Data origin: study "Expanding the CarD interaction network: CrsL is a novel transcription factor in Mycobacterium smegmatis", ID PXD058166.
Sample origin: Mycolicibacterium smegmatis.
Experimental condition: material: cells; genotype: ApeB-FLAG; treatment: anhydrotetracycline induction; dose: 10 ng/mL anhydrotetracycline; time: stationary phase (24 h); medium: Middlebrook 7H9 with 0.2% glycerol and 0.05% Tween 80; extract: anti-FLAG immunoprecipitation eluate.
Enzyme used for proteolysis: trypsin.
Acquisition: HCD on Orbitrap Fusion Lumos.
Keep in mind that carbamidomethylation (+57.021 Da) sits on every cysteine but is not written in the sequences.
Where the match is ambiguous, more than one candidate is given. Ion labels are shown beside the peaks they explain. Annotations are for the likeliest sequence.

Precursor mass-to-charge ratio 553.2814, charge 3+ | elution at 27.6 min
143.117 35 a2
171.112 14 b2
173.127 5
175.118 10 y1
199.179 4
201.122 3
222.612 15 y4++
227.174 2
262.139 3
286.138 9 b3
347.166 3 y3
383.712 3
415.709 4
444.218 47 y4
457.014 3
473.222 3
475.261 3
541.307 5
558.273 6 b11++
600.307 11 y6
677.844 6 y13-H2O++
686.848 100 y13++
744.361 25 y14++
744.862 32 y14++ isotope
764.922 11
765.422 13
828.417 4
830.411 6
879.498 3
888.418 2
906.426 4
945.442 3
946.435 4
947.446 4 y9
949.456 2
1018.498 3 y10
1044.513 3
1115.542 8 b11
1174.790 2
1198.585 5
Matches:
* GIDPTRAPSYGVPGDR (prob. 99%)
Calculated mass: 1656.8220 Da | Error: +0.2 ppm | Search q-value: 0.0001 | Organism: Mycolicibacterium smegmatis | Neutral mass: 1656.822 Da | Order not shown by the fragments: G1-I2, P4-R6, P8-Y10, G14-D15